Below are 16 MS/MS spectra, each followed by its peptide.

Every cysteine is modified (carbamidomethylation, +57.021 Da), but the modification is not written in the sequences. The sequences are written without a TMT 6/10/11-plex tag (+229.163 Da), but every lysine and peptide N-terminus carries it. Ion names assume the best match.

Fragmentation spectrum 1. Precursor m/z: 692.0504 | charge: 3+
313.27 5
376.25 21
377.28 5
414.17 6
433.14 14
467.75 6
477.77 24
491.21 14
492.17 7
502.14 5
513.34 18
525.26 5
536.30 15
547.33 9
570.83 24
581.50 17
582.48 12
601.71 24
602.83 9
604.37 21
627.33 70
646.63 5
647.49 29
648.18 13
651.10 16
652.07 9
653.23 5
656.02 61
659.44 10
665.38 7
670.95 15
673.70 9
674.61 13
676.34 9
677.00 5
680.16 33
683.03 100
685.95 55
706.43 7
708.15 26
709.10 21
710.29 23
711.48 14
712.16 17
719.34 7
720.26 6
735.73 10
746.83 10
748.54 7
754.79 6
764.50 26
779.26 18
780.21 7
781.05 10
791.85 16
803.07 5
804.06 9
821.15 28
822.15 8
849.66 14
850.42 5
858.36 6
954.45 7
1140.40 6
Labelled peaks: y1 = 376.25, y1 iso1 = 377.28, b2 = 414.17, y2 = 433.14, y7^2 = 467.75, b8^2 = 477.77, b9^2 = 513.34, y8^2 = 525.26, y3 = 547.33, b10^2 = 570.83, y4 = 604.37, b11^2 = 627.33, b12^2 = 656.02, precursor-H2O^3 = 685.95, y12^2 = 710.29, y5 or b14^2 = 764.50, b8 = 954.45
Shortlist:
#1 ALPSGSIVADIGCGNGK 0.99
Bond coverage: 11 of 16

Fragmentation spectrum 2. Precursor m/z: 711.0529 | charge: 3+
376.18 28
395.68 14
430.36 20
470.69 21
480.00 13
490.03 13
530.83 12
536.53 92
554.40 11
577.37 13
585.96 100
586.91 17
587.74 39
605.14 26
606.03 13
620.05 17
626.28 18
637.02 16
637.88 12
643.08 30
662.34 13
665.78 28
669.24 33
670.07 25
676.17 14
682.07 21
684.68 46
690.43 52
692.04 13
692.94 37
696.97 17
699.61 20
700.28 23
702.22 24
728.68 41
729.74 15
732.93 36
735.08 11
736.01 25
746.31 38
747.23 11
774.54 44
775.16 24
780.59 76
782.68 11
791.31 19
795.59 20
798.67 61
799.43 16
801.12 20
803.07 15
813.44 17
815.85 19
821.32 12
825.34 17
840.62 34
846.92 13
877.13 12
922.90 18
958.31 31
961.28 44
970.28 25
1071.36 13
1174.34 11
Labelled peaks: y4 = 490.03, y9^2 = 530.83, b8^2 = 536.53, b9^2 = 585.96, y10^2 = 587.74, y5 = 605.14, y5 iso1 = 606.03, y11^2 = 637.02, y6 = 732.93, b13^2 = 821.32, b7 = 958.31, y8 = 961.28, b8 = 1071.36
Shortlist:
#1 NISLDSVIVDLQDDSLR 0.90
Bond coverage: 7 of 16

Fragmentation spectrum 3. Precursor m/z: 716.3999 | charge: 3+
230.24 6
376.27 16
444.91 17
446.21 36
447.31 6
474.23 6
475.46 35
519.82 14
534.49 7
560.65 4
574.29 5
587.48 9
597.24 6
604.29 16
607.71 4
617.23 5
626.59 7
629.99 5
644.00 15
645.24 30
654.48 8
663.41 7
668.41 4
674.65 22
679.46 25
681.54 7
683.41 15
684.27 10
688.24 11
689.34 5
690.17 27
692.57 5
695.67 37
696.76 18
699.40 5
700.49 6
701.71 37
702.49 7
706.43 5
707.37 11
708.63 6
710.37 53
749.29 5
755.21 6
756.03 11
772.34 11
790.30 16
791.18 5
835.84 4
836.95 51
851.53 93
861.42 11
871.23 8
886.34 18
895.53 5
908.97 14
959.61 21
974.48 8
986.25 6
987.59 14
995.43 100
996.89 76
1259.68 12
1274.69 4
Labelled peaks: y1 = 376.27, b6^2 = 444.91, b2 = 446.21, b2 iso1 = 447.31, y2 = 475.46, b9^2 = 587.48, y3 = 604.29, b10^2 = 644.00, b4 = 645.24, b11^2 = 679.46, y10-H2O^2 = 699.40, y10^2 = 708.63, precursor-H2O^3 = 710.37, b12^2 or y4-H2O = 772.34, y4 = 790.30, y4 iso1 = 791.18, b13^2 = 836.95, y13^2 = 851.53, y5 = 861.42, b14^2 = 886.34, y14^2 = 908.97, y6 = 974.48, y9 = 1259.68
Shortlist:
#1 TDAQSRPTSLAWEVK 0.99
Bond coverage: 11 of 14

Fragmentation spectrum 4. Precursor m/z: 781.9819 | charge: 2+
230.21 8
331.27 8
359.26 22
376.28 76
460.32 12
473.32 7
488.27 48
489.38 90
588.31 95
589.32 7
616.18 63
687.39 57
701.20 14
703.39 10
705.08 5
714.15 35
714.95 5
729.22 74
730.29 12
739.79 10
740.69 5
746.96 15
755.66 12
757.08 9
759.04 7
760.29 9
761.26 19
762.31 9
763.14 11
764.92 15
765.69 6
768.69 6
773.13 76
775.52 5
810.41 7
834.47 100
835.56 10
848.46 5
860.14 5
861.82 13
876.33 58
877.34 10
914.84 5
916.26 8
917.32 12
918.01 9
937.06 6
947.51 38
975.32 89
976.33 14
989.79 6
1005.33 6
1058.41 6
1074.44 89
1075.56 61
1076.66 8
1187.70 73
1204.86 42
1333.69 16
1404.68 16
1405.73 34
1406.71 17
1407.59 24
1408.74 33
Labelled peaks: a1 = 331.27, b1 or y1-NH3 = 359.26, y1 = 376.28, a2 = 460.32, b2 = 488.27, y2 = 489.38, y3 or a3 = 588.31, b3 = 616.18, y4 = 687.39, a4 = 701.20, b4 = 729.22, b4 iso1 = 730.29, precursor-H2O^2 = 773.13, y5 = 834.47, y5 iso1 = 835.56, a5 = 848.46, b5 = 876.33, b5 iso1 = 877.34, y6 = 947.51, b6 = 975.32, b6 iso1 = 976.33, b7 = 1074.44, y7 = 1075.56, y7 iso1 = 1076.66, b8 = 1187.70, y8 = 1204.86
Shortlist:
#1 EEQIFVVIK 0.99
Bond coverage: 8 of 8

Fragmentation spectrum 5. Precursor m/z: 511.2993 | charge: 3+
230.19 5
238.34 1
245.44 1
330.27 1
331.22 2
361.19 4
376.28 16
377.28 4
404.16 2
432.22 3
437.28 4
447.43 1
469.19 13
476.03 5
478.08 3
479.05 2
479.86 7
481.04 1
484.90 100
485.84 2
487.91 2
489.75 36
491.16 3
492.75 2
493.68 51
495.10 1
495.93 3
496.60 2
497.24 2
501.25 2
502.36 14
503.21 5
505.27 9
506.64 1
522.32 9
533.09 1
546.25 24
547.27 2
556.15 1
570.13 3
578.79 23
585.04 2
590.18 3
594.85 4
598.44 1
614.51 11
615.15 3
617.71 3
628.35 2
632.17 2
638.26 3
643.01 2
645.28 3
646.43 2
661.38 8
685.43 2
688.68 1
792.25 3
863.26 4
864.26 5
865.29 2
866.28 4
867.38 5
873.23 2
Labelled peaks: y1 = 376.28, y1 iso1 = 377.28, b6^2 = 437.28, y7^2 = 479.86, b7-H2O^2 = 484.90, y2 = 489.75, b7^2 = 493.68, precursor-H2O^3 = 505.27, b8^2 = 522.32, y3 or a3 = 546.25, b9^2 = 578.79
Shortlist:
#1 TQDGQNIGIK 0.99
Bond coverage: 5 of 9

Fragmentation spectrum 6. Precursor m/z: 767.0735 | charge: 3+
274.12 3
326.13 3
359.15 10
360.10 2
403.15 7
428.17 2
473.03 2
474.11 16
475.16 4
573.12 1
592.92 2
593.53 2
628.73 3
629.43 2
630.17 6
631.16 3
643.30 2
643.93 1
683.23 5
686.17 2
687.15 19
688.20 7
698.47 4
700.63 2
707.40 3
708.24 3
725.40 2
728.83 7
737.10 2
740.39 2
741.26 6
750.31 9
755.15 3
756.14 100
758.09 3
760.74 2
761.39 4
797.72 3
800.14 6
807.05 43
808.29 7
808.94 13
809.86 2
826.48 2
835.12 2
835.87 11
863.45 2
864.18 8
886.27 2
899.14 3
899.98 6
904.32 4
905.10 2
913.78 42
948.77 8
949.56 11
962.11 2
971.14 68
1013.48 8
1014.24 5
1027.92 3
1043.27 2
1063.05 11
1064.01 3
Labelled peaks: y2 = 274.12, y3 = 403.15, b2 = 428.17, y4 = 474.11, y4 iso1 = 475.16, b12^2 = 628.73, y6 = 630.17, y6 iso1 = 631.16, y14^2 = 643.30, y7 = 687.15, y7 iso1 = 688.20, y16^2 or b14^2 = 750.31, b15^2 = 807.05, b16^2 = 835.87, b18^2 = 913.78, b19^2 = 948.77, b20^2 = 1013.48, y10 = 1043.27, b21^2 = 1063.05
Shortlist:
#1 VVLGDSVDGGGADQLGGVAEVR 0.90
Bond coverage: 9 of 21

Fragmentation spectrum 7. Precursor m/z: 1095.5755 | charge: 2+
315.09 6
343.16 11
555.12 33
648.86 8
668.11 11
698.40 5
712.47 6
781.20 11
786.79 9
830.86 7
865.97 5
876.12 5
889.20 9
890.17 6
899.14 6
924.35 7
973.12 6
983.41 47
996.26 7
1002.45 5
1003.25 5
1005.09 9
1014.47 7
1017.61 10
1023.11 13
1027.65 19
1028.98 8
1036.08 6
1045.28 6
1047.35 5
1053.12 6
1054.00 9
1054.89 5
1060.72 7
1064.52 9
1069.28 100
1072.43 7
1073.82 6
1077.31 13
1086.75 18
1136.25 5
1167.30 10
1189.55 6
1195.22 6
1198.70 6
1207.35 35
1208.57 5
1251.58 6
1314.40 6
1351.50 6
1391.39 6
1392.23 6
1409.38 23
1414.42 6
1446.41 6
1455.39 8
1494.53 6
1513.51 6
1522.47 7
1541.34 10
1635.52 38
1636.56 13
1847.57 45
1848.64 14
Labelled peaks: a1 = 315.09, b1 = 343.16, b3 = 555.12, b4 = 668.11, b5 = 781.20, y7 = 876.12, y16^2 = 924.35, b7 = 983.41, y8-H2O = 1005.09, y8 = 1023.11, y9 = 1136.25, b9 = 1167.30, y10 = 1207.35, b10 = 1314.40, y12-H2O = 1391.39, y12-NH3 = 1392.23, y12 = 1409.38, y13 = 1522.47, y14 = 1635.52, y14 iso1 = 1636.56, y16 = 1847.57, y16 iso1 = 1848.64
Shortlist:
#1 LPDLISDALFCNGQIER 0.99
Bond coverage: 8 of 16

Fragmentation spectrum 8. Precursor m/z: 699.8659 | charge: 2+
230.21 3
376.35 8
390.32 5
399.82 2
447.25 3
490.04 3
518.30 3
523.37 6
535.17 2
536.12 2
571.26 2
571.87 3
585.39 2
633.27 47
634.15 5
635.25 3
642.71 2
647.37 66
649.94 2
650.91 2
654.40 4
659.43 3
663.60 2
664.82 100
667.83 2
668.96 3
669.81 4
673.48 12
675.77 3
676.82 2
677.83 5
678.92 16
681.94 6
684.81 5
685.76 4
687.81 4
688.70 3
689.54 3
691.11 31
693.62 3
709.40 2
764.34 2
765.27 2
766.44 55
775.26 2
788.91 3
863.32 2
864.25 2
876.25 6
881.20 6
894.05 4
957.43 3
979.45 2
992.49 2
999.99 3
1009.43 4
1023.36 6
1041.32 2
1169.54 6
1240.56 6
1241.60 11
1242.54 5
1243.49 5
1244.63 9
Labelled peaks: y1 = 376.35, b1 = 390.32, b2 = 518.30, y2 = 523.37, b3 = 633.27, b3 iso1 = 634.15, b4-NH3 = 673.48, precursor-H2O^2 = 691.11, y3 = 709.40, y4 = 766.44, b5 = 876.25, y6 = 1009.43, b6 = 1023.36
Shortlist:
#1 CQDGWFK 0.99
Bond coverage: 6 of 6

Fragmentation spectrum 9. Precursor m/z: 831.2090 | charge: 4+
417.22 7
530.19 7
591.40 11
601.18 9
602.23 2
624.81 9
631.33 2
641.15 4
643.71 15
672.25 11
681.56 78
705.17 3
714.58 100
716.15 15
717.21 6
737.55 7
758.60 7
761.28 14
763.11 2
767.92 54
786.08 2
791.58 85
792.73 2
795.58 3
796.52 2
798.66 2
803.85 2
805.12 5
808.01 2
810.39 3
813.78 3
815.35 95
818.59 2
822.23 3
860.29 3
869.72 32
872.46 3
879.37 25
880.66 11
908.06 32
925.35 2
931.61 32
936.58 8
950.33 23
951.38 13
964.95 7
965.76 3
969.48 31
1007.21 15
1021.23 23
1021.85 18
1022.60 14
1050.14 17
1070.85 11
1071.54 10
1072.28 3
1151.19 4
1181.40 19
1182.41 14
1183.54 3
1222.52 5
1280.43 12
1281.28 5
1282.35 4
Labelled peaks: y3 = 417.22, y4 = 530.19, y10^2 = 591.40, y5 = 601.18, y5 iso1 = 602.23, b13^3 = 624.81, b14^3 = 643.71, b15^3 = 681.56, b16^3 = 714.58, y6 = 716.15, y6 iso1 = 717.21, b17^3 = 767.92, b18^3 = 791.58, b19^3 = 815.35, b20^3 = 869.72, b12^2 = 872.46, y7 = 879.37, b21^3 = 908.06, b22^3 = 931.61, b13^2 = 936.58, y8 = 950.33, y8 iso1 = 951.38, b14^2 = 964.95, b23^3 = 969.48, y9 or b15^2 = 1021.23, b25^3 = 1050.14, b16^2 = 1070.85, b17^2 = 1151.19, y10 = 1181.40, y10 iso1 = 1182.41, y11 = 1280.43, y11 iso1 = 1281.28
Shortlist:
#1 RYQNLKPIGSGAQGIVCAAYDAILER 0.99
Bond coverage: 13 of 25

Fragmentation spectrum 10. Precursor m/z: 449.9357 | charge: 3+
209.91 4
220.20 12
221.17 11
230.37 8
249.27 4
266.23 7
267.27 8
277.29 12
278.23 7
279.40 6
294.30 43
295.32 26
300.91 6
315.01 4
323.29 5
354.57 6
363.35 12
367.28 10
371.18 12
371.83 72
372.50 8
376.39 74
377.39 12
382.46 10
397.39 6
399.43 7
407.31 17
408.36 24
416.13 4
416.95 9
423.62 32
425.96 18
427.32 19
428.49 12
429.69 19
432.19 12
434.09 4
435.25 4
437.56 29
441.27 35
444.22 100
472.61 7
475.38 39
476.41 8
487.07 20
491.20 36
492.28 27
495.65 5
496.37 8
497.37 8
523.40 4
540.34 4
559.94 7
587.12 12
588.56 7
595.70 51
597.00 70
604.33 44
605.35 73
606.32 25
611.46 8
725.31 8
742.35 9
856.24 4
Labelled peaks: b4^2 = 315.01, b5^2 = 371.83, y1 = 376.39, y1 iso1 = 377.39, b6^2 = 437.56, precursor-H2O^3 = 444.22, y2 = 475.38, y2 iso1 = 476.41, b7^2 = 487.07, b3-NH3 = 540.34, b5 = 742.35
Shortlist:
#1 RGNANMVK 0.95
Bond coverage: 4 of 7

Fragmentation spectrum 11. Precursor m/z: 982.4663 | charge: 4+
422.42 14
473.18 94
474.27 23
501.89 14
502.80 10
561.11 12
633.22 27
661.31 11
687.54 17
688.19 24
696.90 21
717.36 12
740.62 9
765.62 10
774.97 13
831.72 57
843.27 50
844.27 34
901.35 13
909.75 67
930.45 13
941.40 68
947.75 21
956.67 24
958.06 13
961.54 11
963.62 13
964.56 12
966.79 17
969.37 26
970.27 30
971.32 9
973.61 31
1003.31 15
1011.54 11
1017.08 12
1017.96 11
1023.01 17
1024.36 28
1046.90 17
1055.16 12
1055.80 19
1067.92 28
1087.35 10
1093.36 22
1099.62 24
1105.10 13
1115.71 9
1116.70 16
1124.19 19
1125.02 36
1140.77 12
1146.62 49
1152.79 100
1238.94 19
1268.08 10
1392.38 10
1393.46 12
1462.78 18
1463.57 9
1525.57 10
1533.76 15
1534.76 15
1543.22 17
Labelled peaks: y5^2 = 422.42, y2 = 473.18, y2 iso1 = 474.27, b3 = 561.11, y3 = 633.22, y10^2 = 717.36, y5 = 843.27, y5 iso1 = 844.27, y14^2 = 909.75, b17^2 = 941.40, y6 = 1003.31, y16^2 = 1024.36, b19^2 = 1055.80, y17^2 = 1067.92, y7-NH3 = 1087.35, y21^2 = 1268.08, b12 = 1392.38, b27^2 = 1462.78, b28-H2O^2 = 1533.76
Shortlist:
#1 LAFGTEGDVDSASSLNSDNPGTENSQTCPLCPK 0.90
Bond coverage: 10 of 32

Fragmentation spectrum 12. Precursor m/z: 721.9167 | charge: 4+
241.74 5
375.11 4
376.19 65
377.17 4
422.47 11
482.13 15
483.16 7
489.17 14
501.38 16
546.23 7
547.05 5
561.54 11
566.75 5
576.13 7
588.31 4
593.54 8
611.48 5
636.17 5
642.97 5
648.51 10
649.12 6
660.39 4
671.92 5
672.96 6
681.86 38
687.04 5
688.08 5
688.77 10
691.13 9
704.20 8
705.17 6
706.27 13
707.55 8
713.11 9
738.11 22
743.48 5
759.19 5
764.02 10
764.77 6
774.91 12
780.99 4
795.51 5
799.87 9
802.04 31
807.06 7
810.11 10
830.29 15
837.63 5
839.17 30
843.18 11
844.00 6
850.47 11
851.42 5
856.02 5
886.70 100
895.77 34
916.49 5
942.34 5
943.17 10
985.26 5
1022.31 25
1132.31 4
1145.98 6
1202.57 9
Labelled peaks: y4 = 482.13, y9^2 = 501.38, y11^2 = 593.54, b10^2 = 642.97, b13^2 = 807.06, b14^2 = 850.47, y8-H2O = 886.70, b21^2 = 1202.57
Shortlist:
#1 IRDNLGISADNLTSPSPPVLIPPLR 0.90
Bond coverage: 5 of 24

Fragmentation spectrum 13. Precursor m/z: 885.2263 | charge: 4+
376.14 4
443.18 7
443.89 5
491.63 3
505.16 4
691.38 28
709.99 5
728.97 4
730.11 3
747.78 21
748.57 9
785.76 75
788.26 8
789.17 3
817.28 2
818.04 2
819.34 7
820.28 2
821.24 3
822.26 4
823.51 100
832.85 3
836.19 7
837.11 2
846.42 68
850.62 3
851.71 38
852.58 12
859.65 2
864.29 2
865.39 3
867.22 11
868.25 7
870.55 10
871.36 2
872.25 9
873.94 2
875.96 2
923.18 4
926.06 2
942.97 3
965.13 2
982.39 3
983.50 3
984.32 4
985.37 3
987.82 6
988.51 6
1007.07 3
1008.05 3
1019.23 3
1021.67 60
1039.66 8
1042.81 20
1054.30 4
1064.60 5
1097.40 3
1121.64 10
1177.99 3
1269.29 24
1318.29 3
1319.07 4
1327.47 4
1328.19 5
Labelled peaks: y1 = 376.14, y2 = 505.16, y4 = 691.38, y5 = 788.26, y5 iso1 = 789.17, b5-NH3 = 819.34, b5-NH3 iso1 = 820.28, y6-H2O = 867.22, y6-H2O iso1 = 868.25, b18^2 = 1064.60
Shortlist:
#1 NLNQHSGSYEVIVAEGEALLLSVPPGEEK 0.90
Bond coverage: 5 of 28

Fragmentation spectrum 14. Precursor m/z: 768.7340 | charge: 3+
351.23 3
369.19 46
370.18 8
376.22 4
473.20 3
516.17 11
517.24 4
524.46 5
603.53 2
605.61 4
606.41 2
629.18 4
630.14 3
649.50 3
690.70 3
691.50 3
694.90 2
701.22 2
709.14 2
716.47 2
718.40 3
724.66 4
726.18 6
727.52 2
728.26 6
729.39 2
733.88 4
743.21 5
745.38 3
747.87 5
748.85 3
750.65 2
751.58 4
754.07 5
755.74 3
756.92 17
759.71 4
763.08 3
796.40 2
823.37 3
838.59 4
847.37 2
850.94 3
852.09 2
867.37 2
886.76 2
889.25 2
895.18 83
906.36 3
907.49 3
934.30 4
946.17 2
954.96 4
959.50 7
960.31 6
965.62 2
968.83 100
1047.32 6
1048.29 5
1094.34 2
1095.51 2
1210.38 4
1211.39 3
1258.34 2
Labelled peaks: y3 = 369.19, y3 iso1 = 370.18, y4 = 516.17, y4 iso1 = 517.24, y6-NH3 = 726.18, b13^2 = 895.18, y7 = 906.36, b6 = 934.30, b14^2 = 968.83, b7 = 1047.32, b7 iso1 = 1048.29, y9 = 1094.34, b8 = 1210.38, b8 iso1 = 1211.39
Shortlist:
#1 LQFSNDIYSTYNLFPPR 0.99
Bond coverage: 6 of 16

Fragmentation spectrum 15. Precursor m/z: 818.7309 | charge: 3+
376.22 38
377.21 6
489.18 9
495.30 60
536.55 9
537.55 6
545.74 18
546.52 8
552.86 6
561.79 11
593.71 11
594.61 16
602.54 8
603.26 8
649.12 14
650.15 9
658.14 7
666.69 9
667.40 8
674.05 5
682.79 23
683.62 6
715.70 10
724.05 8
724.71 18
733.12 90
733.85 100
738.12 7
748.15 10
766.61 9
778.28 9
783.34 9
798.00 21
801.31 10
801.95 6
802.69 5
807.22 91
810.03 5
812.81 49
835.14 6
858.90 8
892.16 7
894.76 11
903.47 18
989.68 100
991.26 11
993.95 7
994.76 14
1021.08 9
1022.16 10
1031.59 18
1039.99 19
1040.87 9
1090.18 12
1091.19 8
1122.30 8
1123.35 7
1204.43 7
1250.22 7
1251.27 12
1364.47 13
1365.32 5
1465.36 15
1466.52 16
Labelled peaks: y1 = 376.22, y1 iso1 = 377.21, y2 = 489.18, y6^2 = 495.30, y7^2 = 545.74, b8^2 = 561.79, y8-H2O^2 = 593.71, y8^2 = 602.54, y3 = 649.12, y9^2 = 666.69, b10^2 = 682.79, b11^2 = 733.12, b5 = 748.15, y4 = 778.28, y11-H2O^2 = 801.31, a6 = 807.22, precursor-H2O^3 = 812.81, b6 = 835.14, y5 = 892.16, b14^2 = 903.47, y6 = 989.68, b16^2 = 1039.99, y7 = 1090.18, y7 iso1 = 1091.19, b8 = 1122.30, b8 iso1 = 1123.35, y8 = 1204.43, b9 = 1250.22, b10 = 1364.47, b10 iso1 = 1365.32, b11 = 1465.36, b11 iso1 = 1466.52
Shortlist:
#1 ACTGESWTQNTPNECIK 0.99
Bond coverage: 11 of 16

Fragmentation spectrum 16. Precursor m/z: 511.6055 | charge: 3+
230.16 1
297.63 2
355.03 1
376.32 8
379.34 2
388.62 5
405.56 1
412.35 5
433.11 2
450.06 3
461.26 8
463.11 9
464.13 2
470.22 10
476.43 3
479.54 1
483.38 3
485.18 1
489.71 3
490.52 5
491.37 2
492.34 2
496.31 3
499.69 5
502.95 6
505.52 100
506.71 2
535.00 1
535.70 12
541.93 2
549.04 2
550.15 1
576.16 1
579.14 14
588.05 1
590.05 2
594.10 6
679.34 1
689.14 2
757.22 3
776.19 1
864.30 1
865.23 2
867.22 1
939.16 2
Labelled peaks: y1 = 376.32, b6^2 = 388.62, b7-H2O^2 = 461.26, y2 = 463.11, y2 iso1 = 464.13, b7^2 = 470.22, precursor-H2O^3 = 505.52, b8^2 = 535.70, b9^2 = 579.14, y3 = 594.10, y4 = 757.22, b7 = 939.16
Shortlist:
#1 SAASETYMSK 0.95
Bond coverage: 4 of 9

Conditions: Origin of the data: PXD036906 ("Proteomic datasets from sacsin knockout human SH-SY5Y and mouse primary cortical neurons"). Taxonomy: Mus musculus. Enzyme used for proteolysis: trypsin. The fragments were produced by CID. Fragment tolerance: 0.5 m/z.